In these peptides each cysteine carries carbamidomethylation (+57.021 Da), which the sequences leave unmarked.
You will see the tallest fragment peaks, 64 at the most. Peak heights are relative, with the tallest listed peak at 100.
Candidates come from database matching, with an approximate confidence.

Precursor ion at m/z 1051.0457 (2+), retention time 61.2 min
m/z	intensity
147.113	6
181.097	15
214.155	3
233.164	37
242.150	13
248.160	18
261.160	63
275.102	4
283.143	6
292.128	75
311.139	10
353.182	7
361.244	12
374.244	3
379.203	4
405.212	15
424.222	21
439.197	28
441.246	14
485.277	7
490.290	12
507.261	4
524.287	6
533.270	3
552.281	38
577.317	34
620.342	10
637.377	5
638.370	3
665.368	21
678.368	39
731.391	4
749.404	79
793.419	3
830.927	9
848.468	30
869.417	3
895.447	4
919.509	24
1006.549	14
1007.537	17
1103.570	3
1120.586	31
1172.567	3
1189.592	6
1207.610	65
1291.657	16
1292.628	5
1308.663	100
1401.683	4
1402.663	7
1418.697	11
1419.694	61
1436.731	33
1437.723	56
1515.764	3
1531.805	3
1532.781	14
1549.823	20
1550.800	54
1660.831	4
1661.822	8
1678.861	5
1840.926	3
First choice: LFYQLQTSNSAVATSELTK
Certainty: 0.99
Could also be: nothing close
Mods: none | Theoretical neutral mass: 2100.0739 Da | Mass error: +1.4 ppm | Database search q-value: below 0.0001 | From protein: ubiquitinyl hydrolase 1 (SMACR_02643, A0A8S9A397) | Species: Sordaria macrospora | Order not fixed by the main ion series: L1-F2
Fragment matches: 1308.663 y_13; 749.404 y_7; 292.128 int(YQ); 1207.610 y_12; 261.160 b_2; 1419.694 y_14-NH3; 1437.723 y_14 iso1; 678.368 y_6; 552.281 b_4; 233.164 a_2; 577.317 y_5; 1436.731 y_14; 1120.586 y_11; 848.468 y_8; 439.197 int(FYQ); 919.509 y_9; 424.222 b_3; 665.368 b_5; 1549.823 y_15; 248.160 y_2; 405.212 int(YQL); 1532.781 y_15-NH3; 1006.549 y_10; 242.150 int(QL); 361.244 y_3; 490.290 y_4; 1418.697 y_14-H2O; 311.139 int(FY); 830.927 y_16-NH3²⁺; 1661.822 y_16-NH3 iso1; 147.113 y_1; 283.143 int(FY-CO); 524.287 a_4; 1189.592 y_12-H2O; 1660.831 y_16-NH3; 731.391 y_7-H2O; 214.155 int(QL-CO); 1531.805 y_15-H2O; 1103.570 y_11-NH3; 533.270 int(YQLQ); 793.419 b_6; 1840.926 y_17

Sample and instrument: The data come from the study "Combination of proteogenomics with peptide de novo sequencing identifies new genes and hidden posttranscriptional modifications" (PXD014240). Material from Sordaria macrospora was analysed. Sample conditions: strain: R19027 (wild type); genotype: wild type; genome: PRJNA391581; material: mycelium; time: 7 days; medium: BMM liquid medium; method: trypsin digestion, pH 8. Enzyme used for proteolysis: trypsin.